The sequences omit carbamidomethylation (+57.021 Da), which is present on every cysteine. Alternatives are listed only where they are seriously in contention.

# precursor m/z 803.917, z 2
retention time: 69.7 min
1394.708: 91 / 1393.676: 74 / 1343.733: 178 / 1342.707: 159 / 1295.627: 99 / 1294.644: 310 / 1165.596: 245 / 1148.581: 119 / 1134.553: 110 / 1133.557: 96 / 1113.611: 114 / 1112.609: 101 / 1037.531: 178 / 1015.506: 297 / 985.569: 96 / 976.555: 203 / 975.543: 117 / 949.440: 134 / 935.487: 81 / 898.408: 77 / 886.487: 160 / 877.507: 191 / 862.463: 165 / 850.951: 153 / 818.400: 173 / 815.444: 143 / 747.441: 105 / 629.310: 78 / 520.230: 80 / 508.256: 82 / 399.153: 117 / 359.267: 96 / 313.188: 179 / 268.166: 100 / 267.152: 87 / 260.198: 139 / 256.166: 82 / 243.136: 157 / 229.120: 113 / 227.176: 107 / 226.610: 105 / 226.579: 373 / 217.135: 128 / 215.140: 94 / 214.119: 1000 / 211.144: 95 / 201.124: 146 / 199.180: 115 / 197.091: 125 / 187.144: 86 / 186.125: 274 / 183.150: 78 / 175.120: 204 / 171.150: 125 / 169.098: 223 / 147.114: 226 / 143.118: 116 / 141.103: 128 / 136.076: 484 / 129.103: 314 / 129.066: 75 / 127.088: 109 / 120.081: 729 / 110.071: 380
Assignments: y1 +K (147.114), y2 +L (260.198), y3 +V (359.267), y7 (877.507), y8 +C (1037.531), y9 +Q (1165.596), y10 +E (1294.644), b2 +VN (214.119), b3 +V (313.188), y1-H2O (129.103), y9-NH3 (1148.581), b2-NH3 (197.091), a2 (186.125), F immonium (120.081)
Hits:
1) VNVEQCFEELVLK (high, 99%)
Share of listed intensity explained: 37%
Backbone bonds with an ion: 8 of 12
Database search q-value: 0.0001
Neutral mass: 1605.819 Da
Order not shown by the fragments: V1-N2, F7-L10

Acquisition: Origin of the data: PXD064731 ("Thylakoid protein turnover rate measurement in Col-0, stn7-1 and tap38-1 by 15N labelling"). Sample origin: Arabidopsis thaliana. The sample: strain: Col-0; genotype: wild type; treatment: 15N metabolic labelling. Protease for the digest: trypsin. Measured on Orbitrap Exploris 240 (HCD).